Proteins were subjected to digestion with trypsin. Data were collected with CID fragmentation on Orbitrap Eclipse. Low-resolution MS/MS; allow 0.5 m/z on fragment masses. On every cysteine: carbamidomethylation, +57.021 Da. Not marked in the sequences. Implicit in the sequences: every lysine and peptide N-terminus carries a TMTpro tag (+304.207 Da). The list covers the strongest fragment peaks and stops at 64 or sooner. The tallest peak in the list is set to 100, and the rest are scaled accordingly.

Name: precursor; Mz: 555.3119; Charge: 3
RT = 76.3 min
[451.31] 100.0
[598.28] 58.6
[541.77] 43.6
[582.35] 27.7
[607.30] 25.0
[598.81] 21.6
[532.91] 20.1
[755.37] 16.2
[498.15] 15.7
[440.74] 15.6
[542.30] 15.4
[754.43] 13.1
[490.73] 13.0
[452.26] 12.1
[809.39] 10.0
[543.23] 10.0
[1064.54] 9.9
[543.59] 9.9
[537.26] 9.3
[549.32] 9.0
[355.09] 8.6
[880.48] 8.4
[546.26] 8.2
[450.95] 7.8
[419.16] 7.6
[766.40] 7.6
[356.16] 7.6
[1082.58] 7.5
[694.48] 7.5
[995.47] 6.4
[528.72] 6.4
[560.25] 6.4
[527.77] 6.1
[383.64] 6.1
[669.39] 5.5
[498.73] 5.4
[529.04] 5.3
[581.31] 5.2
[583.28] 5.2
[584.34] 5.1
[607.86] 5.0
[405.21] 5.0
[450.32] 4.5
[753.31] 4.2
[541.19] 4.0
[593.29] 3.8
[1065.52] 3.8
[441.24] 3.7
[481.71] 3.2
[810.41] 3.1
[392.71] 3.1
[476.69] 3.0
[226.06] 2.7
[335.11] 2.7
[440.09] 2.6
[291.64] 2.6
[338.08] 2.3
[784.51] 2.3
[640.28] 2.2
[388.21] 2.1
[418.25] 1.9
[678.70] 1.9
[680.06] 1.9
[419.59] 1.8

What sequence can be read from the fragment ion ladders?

The neutral mass of the precursor (m/z 555.3119, 3+) is 1662.914 Da.

y ions: C-terminus first, starting mass water plus a proton (19.018):
y1 451.31: +432.29 = K(+304.21)
y2 582.35: +131.04 = M
y3 669.39: +87.04 = S
y4 784.51: +115.12 = D
The gap from the last y ion to the whole peptide (MH+) is 879.41, which corresponds to residues left unassigned

b ladder (N-terminus first), start = proton (1.007):
b1 418.25: +417.24 = L/I with the terminal +304.21
b2 581.31: +163.06 = Y
b3 694.48: +113.17 = L/I
b4 809.39: +114.91 = D
b5 880.48: +71.09 = A
b6 995.47: +114.99 = D
b7 1082.58: +87.11 = S
From: last b ion; to: whole peptide (MH+ - H2O); difference: 563.33 = a mass that would fit K(+304.21) + M

Match: LYIDADSMK, calculated mass 1662.915 Da. The mass differences alone cannot distinguish L from I.

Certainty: 0.99
Interpreted peaks:
- 392.71: y4^2
- 405.21: b4^2
- 418.25: b1
- 440.74: b5^2
- 451.31: y1
- 452.26: y1+i
- 498.15: b6^2
- 532.91: b7-H2O^2
- 541.77: b7^2
- 549.32: p-H2O^3
- 581.31: b2
- 582.35: y2
- 583.28: y2+i
- 598.28: b8-H2O^2
- 607.30: b8^2
- 669.39: y3
- 694.48: b3
- 766.40: y4-H2O
- 784.51: y4
- 809.39: b4
- 810.41: b4+i
- 880.48: b5
- 995.47: b6
- 1064.54: b7-H2O
- 1082.58: b7